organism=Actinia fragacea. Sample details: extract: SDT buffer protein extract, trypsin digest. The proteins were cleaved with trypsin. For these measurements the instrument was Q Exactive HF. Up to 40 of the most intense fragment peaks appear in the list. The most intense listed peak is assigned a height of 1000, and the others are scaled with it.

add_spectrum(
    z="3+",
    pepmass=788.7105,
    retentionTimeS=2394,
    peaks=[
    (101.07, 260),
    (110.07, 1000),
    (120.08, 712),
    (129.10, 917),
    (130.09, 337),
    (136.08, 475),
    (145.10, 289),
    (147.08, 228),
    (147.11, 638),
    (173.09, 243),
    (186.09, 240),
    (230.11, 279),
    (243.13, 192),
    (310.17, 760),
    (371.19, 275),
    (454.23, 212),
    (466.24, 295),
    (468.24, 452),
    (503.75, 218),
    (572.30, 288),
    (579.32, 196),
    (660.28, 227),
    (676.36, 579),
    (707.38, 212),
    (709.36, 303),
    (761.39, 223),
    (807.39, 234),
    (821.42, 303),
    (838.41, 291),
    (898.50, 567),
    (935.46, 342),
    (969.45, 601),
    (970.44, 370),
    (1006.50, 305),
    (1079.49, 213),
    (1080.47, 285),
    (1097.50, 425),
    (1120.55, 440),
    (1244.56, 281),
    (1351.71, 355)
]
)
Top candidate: TAGVHLGANNANFQMEHYVYK
P(correct): 99%
Monoisotopic mass: 2363.1117 Da
Intensity explained: 79%
Source protein: Small ribosomal subunit protein uS2 (LOC116294281, A0A6P8HMW0)
Cleavage: one end was not made by the enzyme
Order taken from the database: T1-A2, V4-H5, G7-A8, Y18-V19
Ions assigned:
| m/z | ion |
|---|---|
| 101.07 | immonium Q |
| 110.07 | immonium H |
| 120.08 | immonium F |
| 129.10 | y1-H2O |
| 130.09 | y1-NH3 |
| 136.08 | immonium Y |
| 145.10 | a2 |
| 147.08 | y2-NH3++ |
| 147.11 | y1 |
| 173.09 | b2 |
| 186.09 | internal AN |
| 230.11 | b3 |
| 310.17 | y2 |
| 466.24 | b5 |
| 468.24 | b10++ |
| 503.75 | b11++ |
| 572.30 | y4 |
| 579.32 | b6 |
| 707.38 | b8 |
| 709.36 | y5 |
| 821.42 | b9 |
| 838.41 | y6 |
| 935.46 | b10 |
| 969.45 | y7 |
| 1006.50 | b11 |
| 1079.49 | y8-H2O |
| 1080.47 | y8-NH3 |
| 1097.50 | y8 |
| 1120.55 | b12 |
| 1244.56 | y9 |